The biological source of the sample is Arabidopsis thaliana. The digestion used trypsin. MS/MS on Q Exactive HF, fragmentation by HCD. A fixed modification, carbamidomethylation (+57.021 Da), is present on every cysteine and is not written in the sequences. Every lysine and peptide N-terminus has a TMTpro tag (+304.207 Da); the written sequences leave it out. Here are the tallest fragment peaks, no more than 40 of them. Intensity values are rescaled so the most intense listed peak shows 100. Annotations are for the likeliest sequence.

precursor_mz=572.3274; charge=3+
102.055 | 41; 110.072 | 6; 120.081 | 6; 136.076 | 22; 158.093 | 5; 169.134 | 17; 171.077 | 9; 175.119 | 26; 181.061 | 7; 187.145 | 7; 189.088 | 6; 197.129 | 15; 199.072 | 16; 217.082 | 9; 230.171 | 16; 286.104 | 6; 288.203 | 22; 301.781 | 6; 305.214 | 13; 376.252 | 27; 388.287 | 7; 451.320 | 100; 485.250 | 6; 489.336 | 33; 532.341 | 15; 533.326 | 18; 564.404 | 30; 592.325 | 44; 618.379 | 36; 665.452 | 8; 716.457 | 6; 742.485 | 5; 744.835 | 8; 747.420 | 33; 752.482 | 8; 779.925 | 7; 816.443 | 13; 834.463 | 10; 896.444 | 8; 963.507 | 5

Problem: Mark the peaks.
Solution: 451.32 = y1, 564.40 = y2, 665.45 = y3, 752.48 = y4, 376.25 = b1, 489.34 = b2, 618.38 = b3, 747.42 = b4, 816.44 = b5-H2O, 171.08 = internal ST-H2O, 189.09 = internal ST, 199.07 = internal ES-H2O, 217.08 = internal ES, 102.06 = immonium E, 305.21 = cleaved tag

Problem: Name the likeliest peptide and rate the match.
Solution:
#1 ALEESESTLK: 99%

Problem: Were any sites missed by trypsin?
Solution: Missed sites: 0.

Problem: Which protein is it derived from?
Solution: Protein WEAK CHLOROPLAST MOVEMENT UNDER BLUE LIGHT 1 (WEB1, O48724), residues 618 to 627; the same sequence is also encoded elsewhere (other genes: 3).

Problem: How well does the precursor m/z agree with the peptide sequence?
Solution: Since the calculated m/z is 572.3288, the error works out to -2.4 ppm.